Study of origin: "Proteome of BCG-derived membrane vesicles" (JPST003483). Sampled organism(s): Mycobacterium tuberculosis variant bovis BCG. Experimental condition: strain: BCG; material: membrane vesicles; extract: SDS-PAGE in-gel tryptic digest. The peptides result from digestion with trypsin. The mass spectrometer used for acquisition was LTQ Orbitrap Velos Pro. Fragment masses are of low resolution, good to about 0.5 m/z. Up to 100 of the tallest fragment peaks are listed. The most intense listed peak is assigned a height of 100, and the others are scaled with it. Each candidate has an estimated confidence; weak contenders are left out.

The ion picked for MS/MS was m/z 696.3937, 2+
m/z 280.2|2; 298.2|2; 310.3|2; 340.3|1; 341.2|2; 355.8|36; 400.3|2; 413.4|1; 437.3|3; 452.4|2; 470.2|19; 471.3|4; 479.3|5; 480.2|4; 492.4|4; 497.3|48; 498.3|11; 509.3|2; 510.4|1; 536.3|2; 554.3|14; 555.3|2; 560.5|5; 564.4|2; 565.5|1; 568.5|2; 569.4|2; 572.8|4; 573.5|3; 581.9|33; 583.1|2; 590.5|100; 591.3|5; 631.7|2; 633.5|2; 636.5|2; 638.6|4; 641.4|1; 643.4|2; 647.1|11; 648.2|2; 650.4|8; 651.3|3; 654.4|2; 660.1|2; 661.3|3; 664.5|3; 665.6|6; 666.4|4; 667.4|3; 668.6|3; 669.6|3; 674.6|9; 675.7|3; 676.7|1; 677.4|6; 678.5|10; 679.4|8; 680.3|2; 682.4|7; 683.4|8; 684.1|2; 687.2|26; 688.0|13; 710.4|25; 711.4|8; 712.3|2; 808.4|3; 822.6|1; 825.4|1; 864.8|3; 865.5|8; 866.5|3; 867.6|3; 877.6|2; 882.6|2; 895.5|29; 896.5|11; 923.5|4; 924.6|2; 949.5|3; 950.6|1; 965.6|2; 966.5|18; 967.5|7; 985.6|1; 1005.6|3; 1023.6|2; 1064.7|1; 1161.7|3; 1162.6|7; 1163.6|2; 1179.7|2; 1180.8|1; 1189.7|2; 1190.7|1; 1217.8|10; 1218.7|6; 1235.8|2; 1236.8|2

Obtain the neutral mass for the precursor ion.
It comes to 1390.773 Da, via (m/z − 1.00728) × 2.

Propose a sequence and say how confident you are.
VLPVTGDGRPPGAR
ID confidence: very strong

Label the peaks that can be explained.
355.8	y7++
400.3	y4
479.3	y5-H2O
497.3	y5
498.3	y5 isotope
590.5	y12++
636.5	y6-NH3
647.1	y13++
682.4	b7
687.2	parent-H2O++
710.4	y7
808.4	y8-NH3
865.5	y9-NH3
866.5	y9-NH3 isotope
895.5	b9
896.5	b9 isotope
965.6	y10-H2O
966.5	y10-NH3
967.5	y10-NH3 isotope
1161.7	y12-H2O
1162.6	y12-NH3
1163.6	y12-NH3 isotope
1179.7	y12
1180.8	y12 isotope
1217.8	b13
1218.7	b13 isotope

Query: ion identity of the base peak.
The annotation at m/z 590.5 is y12++, which stands for the last 12 residues (PVTGDGRPPGAR), charge 2+.

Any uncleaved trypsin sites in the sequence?
Zero missed sites.